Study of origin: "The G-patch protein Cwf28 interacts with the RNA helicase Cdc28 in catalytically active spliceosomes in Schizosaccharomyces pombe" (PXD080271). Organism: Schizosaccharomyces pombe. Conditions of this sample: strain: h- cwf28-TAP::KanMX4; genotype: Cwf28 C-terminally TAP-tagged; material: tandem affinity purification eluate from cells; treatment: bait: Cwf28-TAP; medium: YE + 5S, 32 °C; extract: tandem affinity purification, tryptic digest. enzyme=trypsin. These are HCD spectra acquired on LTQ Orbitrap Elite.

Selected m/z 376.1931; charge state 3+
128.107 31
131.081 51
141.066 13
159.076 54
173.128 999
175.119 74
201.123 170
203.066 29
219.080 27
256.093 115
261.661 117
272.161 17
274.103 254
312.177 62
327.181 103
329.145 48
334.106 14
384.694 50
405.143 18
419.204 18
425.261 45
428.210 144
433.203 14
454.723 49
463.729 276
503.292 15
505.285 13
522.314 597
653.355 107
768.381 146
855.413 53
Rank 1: SIASDMPIHR, probability 99%
Modifications: none | Elemental formula: C47H79N15O15S | Theoretical neutral mass: 1125.5601 Da | Precursor error: -2.3 ppm | Share of listed intensity explained: 96% | Cleavages seen: 8 of 9 | Source protein: Peptidyl-prolyl cis-trans isomerase cyp8 (cyp8, Q09928) | Residues: 223-232 | Observed mass: 1125.557 Da | Order taken from the database: S1-I2
Peaks accounted for: 175.12 is y1; 312.18 is y2; 425.26 is y3; 522.31 is y4; 261.66 is y4^2; 653.36 is y5; 327.18 is y5^2; 768.38 is y6; 384.69 is y6^2; 855.41 is y7; 428.21 is y7^2; 463.73 is y8^2; 201.12 is b2; 272.16 is b3; 505.29 is y4-NH3; 419.20 is y7-H2O^2; 454.72 is y8-H2O^2; 173.13 is a2; 131.08 is internal AS-CO; 141.07 is internal AS-H2O; 159.08 is internal AS; 203.07 is internal SD; 256.09 is internal ASD-H2O; 274.10 is internal ASD; 334.11 is internal SDM; 405.14 is internal ASDM